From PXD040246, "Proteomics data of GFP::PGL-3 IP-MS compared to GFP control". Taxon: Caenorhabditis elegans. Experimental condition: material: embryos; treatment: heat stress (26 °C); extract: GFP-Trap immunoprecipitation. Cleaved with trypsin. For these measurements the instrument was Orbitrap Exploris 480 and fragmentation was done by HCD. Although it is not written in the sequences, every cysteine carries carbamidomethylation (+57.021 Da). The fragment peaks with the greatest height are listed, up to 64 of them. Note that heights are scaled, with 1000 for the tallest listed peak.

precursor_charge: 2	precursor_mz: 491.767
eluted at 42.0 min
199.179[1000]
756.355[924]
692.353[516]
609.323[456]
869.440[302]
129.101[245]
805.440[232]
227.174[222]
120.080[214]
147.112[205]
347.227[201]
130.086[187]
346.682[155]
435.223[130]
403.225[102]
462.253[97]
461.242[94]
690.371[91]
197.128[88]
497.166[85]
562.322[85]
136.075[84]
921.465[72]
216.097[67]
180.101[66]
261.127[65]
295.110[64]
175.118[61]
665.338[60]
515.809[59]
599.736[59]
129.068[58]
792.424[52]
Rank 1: LLM(+15.99)FDSLK
Estimated probability: 99%
Modified residues: oxidation on M3
Chemical formula: C45H75N9O13S
Monoisotopic mass: 981.5205 Da
Share of listed intensity explained: 74%
Cleavages seen: 6 of 7
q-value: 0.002
From protein: Bromo domain-containing protein (CELE_K07E3.1, Q21288)
Position in protein: 889-896
Species: Caenorhabditis elegans
Interpreted peaks: 120.080 [imm. F] | 129.101 [y(1)-H2O] | 130.086 [y(1)-NH3] | 147.112 [y(1)] | 199.179 [a(2)] | 227.174 [b(2)] | 261.127 [internal LM(+15.99)] | 295.110 [internal M(+15.99)F] | 347.227 [y(3)] | 403.225 [y(7)-CH4SO(2+)] | 435.223 [y(7)(2+)] | 462.253 [y(4)] | 497.166 [internal M(+15.99)FDS] | 609.323 [y(5)] | 756.355 [y(6)] | 805.440 [y(7)-CH4SO] | 869.440 [y(7)]